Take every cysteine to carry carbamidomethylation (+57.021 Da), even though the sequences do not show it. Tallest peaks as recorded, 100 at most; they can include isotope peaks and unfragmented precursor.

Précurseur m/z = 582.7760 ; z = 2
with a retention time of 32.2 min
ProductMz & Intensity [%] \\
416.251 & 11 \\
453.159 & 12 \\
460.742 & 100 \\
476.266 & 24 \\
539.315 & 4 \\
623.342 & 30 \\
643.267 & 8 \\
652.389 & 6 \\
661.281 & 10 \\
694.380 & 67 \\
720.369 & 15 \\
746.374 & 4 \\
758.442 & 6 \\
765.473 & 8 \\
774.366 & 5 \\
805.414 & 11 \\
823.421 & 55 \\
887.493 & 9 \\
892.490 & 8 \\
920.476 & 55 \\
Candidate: EDPEAFSELK
Probability: 0.99
Matched intensity: 76%
Cleavages seen: 4 of 9
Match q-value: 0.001
Neutral mass: 1163.537 Da
Residues the ladder does not order: E1-D2, F6-K10
Annotated peaks:
y5 623.342
y6 694.380
y7 823.421
y8 920.476
y8^2 460.742
y7-H2O 805.414
b4-H2O 453.159
internal PEAFSE 661.281

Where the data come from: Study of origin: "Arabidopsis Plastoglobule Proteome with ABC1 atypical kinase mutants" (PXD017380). The sample was obtained from Arabidopsis thaliana. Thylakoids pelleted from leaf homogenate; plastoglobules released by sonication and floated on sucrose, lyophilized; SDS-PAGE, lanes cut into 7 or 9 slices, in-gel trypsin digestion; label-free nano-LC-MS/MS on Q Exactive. Conditions of this sample: strain: Col-0; time: 2.5 weeks growth; medium: soil, 16 hour photoperiod. Protein digestion was performed with trypsin. Measurements were performed with Q Exactive as the instrument.